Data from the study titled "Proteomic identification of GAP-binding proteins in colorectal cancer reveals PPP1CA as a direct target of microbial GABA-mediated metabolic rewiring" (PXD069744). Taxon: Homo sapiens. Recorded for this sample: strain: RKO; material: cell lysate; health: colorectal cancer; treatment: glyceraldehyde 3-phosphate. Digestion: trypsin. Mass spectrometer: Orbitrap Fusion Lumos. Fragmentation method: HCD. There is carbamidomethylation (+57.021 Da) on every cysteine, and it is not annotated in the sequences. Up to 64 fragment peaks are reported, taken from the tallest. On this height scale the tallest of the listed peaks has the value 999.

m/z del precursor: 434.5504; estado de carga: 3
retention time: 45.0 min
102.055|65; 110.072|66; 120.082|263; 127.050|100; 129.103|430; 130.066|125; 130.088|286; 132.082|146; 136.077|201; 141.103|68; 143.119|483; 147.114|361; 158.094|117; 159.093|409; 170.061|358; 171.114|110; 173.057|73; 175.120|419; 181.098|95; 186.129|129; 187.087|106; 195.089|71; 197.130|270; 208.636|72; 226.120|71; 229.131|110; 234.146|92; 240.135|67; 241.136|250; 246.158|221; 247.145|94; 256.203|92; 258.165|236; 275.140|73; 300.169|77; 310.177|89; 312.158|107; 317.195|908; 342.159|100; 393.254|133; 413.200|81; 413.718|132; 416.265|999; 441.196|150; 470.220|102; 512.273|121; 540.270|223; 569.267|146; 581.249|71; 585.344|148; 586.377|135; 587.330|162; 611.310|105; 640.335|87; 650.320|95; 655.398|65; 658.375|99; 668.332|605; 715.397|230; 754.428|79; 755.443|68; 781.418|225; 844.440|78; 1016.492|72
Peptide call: WVGDEGAGHFVK, probability 0.99
Calculated monoisotopic mass: 1300.6200 Da | Precursor error: +7.2 ppm | Bonds covered: 6 of 11 | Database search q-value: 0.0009 | Source protein: 6-phosphogluconate dehydrogenase, decarboxylating (PGD, P52209) | Measured neutral mass: 1300.629 Da | Specificity: one end was not made by the enzyme | Stretches of unproven order: W1-V2, G3-D4, A7-H9, F10-V11
Fragment ions:
ion	m/z
y_1	147.11
y_3	393.25
y_3++	197.13
y_6	658.38
y_7	715.40
y_8	844.44
y_10	1016.49
y_1-H2O	129.10
y_1-NH3	130.09
y_8-H2O++	413.72
b_11-H2O++	569.27
a_2	258.17
internal GHF	342.16
internal AGHF	413.20
immonium E	102.06
immonium H	110.07
immonium F	120.08
immonium W	159.09